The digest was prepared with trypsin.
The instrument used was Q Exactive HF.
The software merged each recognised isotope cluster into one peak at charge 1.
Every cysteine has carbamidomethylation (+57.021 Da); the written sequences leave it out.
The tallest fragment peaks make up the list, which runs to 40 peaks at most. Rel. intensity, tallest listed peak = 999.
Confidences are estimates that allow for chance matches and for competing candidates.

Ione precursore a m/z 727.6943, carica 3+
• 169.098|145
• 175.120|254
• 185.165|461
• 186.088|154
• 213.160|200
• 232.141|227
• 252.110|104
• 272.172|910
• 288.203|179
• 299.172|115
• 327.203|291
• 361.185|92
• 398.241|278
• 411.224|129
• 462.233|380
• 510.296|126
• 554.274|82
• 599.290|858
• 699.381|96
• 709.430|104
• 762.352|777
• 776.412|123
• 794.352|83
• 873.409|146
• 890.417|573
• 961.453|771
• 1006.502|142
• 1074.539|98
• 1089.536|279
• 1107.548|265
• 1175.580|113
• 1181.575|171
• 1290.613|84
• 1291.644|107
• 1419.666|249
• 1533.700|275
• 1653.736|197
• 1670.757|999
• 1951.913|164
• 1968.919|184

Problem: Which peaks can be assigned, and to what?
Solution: 175.120 = y1+; 185.165 = a2+; 186.088 = NA internal; 213.160 = b2+; 232.141 = y2+; 252.110 = HN internal; 299.172 = NAI internal; 327.203 = b3+; 361.185 = y3+; 398.241 = b4+; 462.233 = y4+; 554.274 = b10++; 599.290 = y5+; 762.352 = y6+; 890.417 = y7+; 961.453 = y8+; 1006.502 = b9+; 1074.539 = y9+; 1089.536 = b10-H2O+; 1107.548 = b10+; 1175.580 = y10+; 1290.613 = y11+; 1419.666 = y12+; 1533.700 = y13+; 1653.736 = y14-NH3+; 1670.757 = y14+; 1951.913 = y17-NH3+; 1968.919 = y17+

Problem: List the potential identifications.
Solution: {"LVNAIHNEDTLAQYHTEGR": "99%"}